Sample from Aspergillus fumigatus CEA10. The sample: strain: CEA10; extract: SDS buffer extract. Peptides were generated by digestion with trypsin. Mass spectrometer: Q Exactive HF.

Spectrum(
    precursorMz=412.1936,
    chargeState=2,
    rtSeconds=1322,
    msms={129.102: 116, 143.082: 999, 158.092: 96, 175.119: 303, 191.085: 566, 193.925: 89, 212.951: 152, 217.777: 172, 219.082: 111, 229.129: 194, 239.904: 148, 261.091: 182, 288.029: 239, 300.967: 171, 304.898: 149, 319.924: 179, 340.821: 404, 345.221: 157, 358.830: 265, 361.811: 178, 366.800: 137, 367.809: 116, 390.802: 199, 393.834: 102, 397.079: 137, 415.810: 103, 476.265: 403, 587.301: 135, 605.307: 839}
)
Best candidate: SMEMVAR
Conf.: 95%
Elemental formula: C32H58N10O11S2
Precursor mass error: -0.2 ppm
Share of listed intensity explained: 40%
Backbone bonds with an ion: 4 of 6
Protein: Eisosome core component (PIL1, A0A229XT98)
Position in protein: 72-78
Neutral mass: 822.373 Da
Interpreted peaks:
| m/z | ion |
|---|---|
| 605.307 | y5 |
| 191.085 | a2 |
| 476.265 | y4 |
| 175.119 | y1 |
| 229.129 | y2-NH3 |
| 345.221 | y3 |
| 587.301 | y5-H2O |
| 219.082 | b2 |
| 158.092 | y1-NH3 |